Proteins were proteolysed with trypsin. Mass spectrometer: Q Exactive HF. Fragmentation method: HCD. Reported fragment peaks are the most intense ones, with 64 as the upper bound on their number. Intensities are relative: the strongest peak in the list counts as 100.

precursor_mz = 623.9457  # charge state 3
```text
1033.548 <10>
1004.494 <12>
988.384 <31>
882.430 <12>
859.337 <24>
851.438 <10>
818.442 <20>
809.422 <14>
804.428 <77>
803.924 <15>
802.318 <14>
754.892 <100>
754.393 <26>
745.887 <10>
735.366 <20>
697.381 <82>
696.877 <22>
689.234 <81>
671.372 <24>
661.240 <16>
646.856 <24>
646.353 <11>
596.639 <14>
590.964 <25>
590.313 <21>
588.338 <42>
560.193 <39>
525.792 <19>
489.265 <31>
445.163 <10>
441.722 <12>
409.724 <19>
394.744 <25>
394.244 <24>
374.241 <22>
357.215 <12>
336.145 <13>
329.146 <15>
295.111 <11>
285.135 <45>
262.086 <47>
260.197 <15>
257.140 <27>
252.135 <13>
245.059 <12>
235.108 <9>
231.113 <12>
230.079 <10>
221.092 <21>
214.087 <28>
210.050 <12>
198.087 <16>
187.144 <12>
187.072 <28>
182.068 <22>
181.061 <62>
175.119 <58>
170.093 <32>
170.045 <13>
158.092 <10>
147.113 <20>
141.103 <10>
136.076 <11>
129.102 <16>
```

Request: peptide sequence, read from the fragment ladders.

Precursor (3+) at m/z 623.9457: neutral mass 1868.815 Da.

Starting from water plus a proton (19.018), the y series reads from the C-terminus:
y1 147.113: +128.095 = K
y2 260.197: +113.084 = L/I
y3 374.241: +114.044 = N
y4 489.265: +115.024 = D
y5 588.338: +99.073 = V
y6 735.366: +147.028 = M(+15.99)
y7 882.430: +147.064 = F
Gap from the last y ion to MH+: 987.39 = an unassigned stretch

Beginning at a proton (1.007), read the b ions from the N-terminus:
b2 285.135: +284.128 = possibly F + H (order not shown)
b3 445.163: +160.028 = C(+57.02)
b4 560.193: +115.030 = D
b5 689.234: +129.041 = E
b6 802.318: +113.084 = L/I
b7 859.337: +57.019 = G
b8 988.384: +129.047 = E

Reading, N- to C-terminus: {284.128}C[+57.0215]DELGEFM[+15.9949]VDNLK (unresolved stretches are given as masses). L stands for leucine or isoleucine, which have the same mass.

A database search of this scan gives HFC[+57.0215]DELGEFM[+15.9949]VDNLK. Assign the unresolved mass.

Gap 284.128 -> HF (284.127)
The peptide's calculated mass is 1868.807 Da.

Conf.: 99%
Annotated peaks: y1-H2O 129.102 | y1 147.113 | a2 257.140 | y2 260.197 | b2 285.135 | internal VDN 329.146 | y3-NH3 357.215 | y3 374.241 | y7-CH4SO++ 409.724 | y7++ 441.722 | b3 445.163 | y4 489.265 | b4 560.193 | y5 588.338 | a5 661.240 | y6-CH4SO 671.372 | b5 689.234 | y6 735.366 | b6 802.318 | y7-CH4SO 818.442 | b7 859.337 | y7 882.430 | b8 988.384